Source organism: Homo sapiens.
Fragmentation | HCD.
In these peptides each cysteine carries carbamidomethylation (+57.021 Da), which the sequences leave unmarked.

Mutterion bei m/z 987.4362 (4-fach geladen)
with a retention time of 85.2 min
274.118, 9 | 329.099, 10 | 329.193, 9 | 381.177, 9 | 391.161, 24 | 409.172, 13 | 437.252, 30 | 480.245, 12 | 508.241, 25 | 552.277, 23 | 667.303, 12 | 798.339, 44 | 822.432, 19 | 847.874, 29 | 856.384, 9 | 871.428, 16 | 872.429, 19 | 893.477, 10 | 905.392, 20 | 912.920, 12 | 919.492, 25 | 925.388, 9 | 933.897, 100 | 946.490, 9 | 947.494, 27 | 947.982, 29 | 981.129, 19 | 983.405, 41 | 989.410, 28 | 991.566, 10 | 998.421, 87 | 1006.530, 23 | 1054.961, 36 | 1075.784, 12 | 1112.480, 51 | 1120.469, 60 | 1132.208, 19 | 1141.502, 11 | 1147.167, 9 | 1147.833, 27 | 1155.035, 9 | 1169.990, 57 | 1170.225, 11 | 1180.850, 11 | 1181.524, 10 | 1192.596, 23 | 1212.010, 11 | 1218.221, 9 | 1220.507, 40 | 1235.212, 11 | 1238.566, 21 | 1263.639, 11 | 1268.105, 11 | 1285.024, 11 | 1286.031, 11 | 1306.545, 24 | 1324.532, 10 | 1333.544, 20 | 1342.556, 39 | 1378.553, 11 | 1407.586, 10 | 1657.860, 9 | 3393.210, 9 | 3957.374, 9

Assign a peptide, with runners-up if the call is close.
GSTYVSKPVSWADETDDLEGDVSTTWHSNDDDVYR - high, 99%

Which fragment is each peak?
933.897 = y16^2; 998.421 = y17^2; 1120.469 = y9; 1169.990 = y20^2; 1112.480 = y19^2; 798.339 = y13^2; 983.405 = y8; 1220.507 = y21^2; 1342.556 = y23^2; 1054.961 = y18^2; 437.252 = y3; 847.874 = y14^2; 989.410 = y17-H2O^2; 508.241 = b5; 919.492 = b9; 1306.545 = y10; 391.161 = b4-H2O; 1192.596 = b11; 552.277 = y4; 1006.530 = b10; 1333.544 = y23-H2O^2; 905.392 = y15^2; 409.172 = b4; 667.303 = y5; 480.245 = a5; 1212.010 = y21-NH3^2; 1263.639 = b12; 1285.024 = y22^2; 1407.586 = y11; 925.388 = y16-NH3^2; 1147.167 = y30^3; 274.118 = internal SW; 381.177 = a4

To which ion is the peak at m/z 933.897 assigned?
That peak, m/z 933.897, is y16^2: the last 16 residues (GDVSTTWHSNDDDVYR), charge 2+.

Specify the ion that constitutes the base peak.
Ion y16^2 is the peak at m/z 933.897: the last 16 residues (GDVSTTWHSNDDDVYR), charge 2+.